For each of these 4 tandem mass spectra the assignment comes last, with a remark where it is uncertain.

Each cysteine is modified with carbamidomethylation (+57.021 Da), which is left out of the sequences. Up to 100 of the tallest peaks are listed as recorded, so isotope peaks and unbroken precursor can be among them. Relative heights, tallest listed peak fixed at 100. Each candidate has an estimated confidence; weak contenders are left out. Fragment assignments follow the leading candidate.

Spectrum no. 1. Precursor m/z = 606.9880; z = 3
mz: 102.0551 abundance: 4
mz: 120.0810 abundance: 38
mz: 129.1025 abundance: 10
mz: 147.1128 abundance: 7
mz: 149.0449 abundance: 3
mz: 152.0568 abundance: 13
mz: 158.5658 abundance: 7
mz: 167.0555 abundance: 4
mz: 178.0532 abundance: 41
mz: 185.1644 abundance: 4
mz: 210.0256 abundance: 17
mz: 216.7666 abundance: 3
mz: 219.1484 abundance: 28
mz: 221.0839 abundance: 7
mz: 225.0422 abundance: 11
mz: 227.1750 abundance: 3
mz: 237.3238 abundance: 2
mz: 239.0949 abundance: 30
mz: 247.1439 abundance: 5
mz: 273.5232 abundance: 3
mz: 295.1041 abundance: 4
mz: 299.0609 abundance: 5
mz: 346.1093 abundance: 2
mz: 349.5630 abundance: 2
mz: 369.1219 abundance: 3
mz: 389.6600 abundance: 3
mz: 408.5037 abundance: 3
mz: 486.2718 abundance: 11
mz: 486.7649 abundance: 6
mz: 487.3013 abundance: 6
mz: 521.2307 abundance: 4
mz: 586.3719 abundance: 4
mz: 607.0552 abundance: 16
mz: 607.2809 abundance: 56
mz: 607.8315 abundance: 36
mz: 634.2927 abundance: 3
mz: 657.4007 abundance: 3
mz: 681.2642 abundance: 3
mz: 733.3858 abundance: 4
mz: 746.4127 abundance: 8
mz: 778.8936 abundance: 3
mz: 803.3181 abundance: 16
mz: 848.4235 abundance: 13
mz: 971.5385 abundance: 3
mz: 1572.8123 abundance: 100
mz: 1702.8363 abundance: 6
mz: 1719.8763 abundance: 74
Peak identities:
* 147.1128 = y1
* 746.4127 = y6
* 971.5385 = y8
* 486.2718 = y8²⁺
* 1572.8123 = y14
* 1719.8763 = y15
* 247.1439 = b2
* 848.4235 = b8
* 129.1025 = y1-H2O
* 1702.8363 = y15-NH3
* 219.1484 = a2
* 120.0810 = F immonium
Proposed peptide: VFGDRVSSPQWQATLK
Probability correct: 90%

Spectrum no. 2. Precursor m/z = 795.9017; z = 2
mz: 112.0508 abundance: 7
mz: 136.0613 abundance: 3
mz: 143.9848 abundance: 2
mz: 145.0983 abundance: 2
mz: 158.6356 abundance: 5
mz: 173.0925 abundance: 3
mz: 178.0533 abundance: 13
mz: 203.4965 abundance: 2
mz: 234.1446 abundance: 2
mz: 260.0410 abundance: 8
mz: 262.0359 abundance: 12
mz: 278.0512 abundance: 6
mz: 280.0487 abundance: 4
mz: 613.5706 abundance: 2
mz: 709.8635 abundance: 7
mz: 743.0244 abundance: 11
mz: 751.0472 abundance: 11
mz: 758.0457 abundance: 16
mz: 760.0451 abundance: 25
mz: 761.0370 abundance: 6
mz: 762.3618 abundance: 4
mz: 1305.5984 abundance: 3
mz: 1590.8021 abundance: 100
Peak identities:
* 234.1446 = y2
* 762.3618 = y6
* 709.8635 = y12²⁺
* 173.0925 = b2
* 145.0983 = a2
* 1590.8021 = parent
Proposed peptide: TAISDLEVENRESK
Probability correct: 60%

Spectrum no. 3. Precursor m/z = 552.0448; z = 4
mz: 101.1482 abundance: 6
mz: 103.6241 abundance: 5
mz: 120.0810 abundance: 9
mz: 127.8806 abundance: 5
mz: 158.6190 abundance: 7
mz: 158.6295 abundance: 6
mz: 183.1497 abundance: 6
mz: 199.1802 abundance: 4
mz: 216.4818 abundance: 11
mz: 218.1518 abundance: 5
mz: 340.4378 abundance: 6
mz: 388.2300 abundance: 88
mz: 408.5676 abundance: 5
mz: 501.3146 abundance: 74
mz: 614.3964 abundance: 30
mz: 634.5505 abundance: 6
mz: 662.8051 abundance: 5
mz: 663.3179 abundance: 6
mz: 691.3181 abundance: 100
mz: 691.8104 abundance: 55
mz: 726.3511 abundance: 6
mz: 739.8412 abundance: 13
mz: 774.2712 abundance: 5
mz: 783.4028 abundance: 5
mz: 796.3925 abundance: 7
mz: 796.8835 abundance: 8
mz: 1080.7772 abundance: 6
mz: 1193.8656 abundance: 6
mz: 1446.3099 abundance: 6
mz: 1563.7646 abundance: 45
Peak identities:
* 388.2300 = y4
* 501.3146 = y5
* 614.3964 = y6
* 726.3511 = b7
* 662.8051 = b13²⁺
* 691.3181 = b14²⁺
* 739.8412 = b15²⁺
* 796.3925 = b16²⁺
* 120.0810 = F immonium
Proposed peptide: IGHGFDVHAFGGEGPIIIGGVR
Probability correct: 90%

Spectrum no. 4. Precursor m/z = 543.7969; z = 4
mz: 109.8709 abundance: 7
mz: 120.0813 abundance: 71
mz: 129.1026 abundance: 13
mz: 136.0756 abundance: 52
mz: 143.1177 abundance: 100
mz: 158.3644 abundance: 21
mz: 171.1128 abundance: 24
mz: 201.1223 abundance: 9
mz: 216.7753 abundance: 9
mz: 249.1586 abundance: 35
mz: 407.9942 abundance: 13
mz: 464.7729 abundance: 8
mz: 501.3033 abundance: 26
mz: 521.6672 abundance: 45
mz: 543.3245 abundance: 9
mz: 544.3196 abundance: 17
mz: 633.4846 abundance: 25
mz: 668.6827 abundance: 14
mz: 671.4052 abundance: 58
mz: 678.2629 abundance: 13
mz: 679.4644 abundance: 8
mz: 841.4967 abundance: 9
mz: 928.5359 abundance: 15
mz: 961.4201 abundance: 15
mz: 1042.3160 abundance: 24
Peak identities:
* 501.3033 = y4
* 671.4052 = y6
* 841.4967 = y8
* 928.5359 = y9
* 464.7729 = y9²⁺
* 171.1128 = b2
* 129.1026 = y1-H2O
* 143.1177 = a2
* 201.1223 = internal LS
* 120.0813 = F immonium
Proposed peptide: AVDNALRDFELSGIGLPKEK
Probability correct: 60%

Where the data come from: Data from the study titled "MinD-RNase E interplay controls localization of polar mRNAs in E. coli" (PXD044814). The sample derives from Escherichia coli. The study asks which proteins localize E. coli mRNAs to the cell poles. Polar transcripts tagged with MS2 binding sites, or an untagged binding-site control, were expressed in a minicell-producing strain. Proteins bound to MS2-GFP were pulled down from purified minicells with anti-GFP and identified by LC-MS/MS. Digestion was done with trypsin. The instrument used was Q Exactive Plus. Charge deconvolution was applied to those fragments whose charge was readable.